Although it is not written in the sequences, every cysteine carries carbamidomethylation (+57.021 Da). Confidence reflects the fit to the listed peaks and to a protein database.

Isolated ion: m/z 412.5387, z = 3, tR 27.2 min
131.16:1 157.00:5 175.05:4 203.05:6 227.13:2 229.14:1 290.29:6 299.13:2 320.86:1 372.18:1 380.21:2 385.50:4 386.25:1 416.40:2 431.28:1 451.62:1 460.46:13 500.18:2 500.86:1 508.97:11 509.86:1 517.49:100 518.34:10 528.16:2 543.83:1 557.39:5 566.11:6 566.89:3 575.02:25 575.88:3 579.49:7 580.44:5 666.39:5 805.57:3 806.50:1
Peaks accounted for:
579.49  y4
290.29  y4++
805.57  y6 +PE
460.46  y7++ +N
517.49  y8++ +N
575.02  y9++ +D
203.05  b2 +SD
431.28  b4 +NN
806.50  y6 isotope
Candidate sequences:
#1 SDNNPEYLRK, 99%
Mods: none
Explained intensity: 67%
Bonds covered: 5 of 9
Protein match: PB1 domain-containing protein (mhp683, Q5ZZM4)
Residues: 370-379
Precursor neutral mass: 1234.594 Da

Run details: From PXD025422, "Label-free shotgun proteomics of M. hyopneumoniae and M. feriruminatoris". Species listed for the study: Mesomycoplasma hyopneumoniae 232 and Mycoplasma feriruminatoris. Recorded for this sample: strain: 232; material: cells; medium: Hayflick medium without glucose with 0.5% sodium pyruvate; time: 48 h growth. The proteins were cleaved with trypsin. The mass spectrometer used was LTQ Orbitrap Velos, with CID as the fragmentation method. Low-resolution MS/MS; allow 0.5 m/z on fragment masses.